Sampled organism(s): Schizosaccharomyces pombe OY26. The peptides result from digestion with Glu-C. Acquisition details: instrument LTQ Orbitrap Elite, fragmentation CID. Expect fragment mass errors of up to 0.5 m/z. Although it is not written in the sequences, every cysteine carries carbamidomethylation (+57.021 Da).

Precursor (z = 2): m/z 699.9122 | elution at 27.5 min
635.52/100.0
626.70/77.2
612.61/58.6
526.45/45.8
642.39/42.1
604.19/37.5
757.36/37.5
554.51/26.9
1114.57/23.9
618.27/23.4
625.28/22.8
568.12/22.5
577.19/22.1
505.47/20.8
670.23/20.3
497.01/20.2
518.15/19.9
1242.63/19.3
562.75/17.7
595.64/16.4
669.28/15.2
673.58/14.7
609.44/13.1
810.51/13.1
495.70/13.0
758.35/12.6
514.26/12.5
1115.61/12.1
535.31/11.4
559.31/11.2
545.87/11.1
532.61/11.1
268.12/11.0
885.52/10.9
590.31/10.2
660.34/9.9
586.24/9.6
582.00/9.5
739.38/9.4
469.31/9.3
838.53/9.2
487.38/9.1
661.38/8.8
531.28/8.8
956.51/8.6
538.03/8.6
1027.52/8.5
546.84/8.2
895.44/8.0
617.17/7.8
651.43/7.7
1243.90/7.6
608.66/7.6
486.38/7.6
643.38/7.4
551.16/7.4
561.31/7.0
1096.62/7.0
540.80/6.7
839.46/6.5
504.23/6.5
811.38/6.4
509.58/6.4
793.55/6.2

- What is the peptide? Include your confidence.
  {"RKSAAKPVGRTVE": "99%"}

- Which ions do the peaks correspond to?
  y(4) (504.23), y(5) (561.31), y(6) (660.34), y(7) (757.36), y(8) (885.52), y(9) (956.51), y(10) (1027.52), y(11) (1114.57), y(12) (1242.63), b(5) (514.26), b(6) (642.39), b(7) (739.38), b(8) (838.53), b(9) (895.44), b(10)++ (526.45), b(12)++ (626.70), y(11)-H2O (1096.62), b(2)-NH3 (268.12), b(6)-NH3 (625.28), y(7) isotope (758.35), y(11) isotope (1115.61)

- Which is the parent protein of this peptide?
  Ribosome-associated protein oga1 (oga1, O42914), residues 184 to 196.